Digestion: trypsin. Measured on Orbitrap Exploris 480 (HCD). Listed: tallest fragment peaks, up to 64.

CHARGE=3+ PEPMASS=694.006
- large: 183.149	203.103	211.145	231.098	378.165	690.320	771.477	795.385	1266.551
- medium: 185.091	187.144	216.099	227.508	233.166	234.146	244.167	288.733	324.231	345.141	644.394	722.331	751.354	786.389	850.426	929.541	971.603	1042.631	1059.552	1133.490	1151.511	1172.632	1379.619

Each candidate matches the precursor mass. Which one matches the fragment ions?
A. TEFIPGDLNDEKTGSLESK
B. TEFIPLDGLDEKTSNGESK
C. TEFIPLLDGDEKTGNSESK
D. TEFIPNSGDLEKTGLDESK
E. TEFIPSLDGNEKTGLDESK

TEFIPLLDGDEKTGNSESK (C). Matched b and y ions stand at 4 for A, 8 for B, 10 for C, 4 for D and 4 for E.

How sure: 0.99
Fragment assignments: b2+ at 231.098, y15++ at 795.385, b3+ at 378.165, a2+ at 203.103, int. IP-CO at 183.149, y13++ at 690.320, int. IP at 211.145, y12+ at 1266.551, y11+ at 1151.511, y13+ at 1379.619, y7+ at 722.331, y15-H2O++ at 786.389, y8+ at 850.426, y2+ at 234.146, y11-H2O+ at 1133.490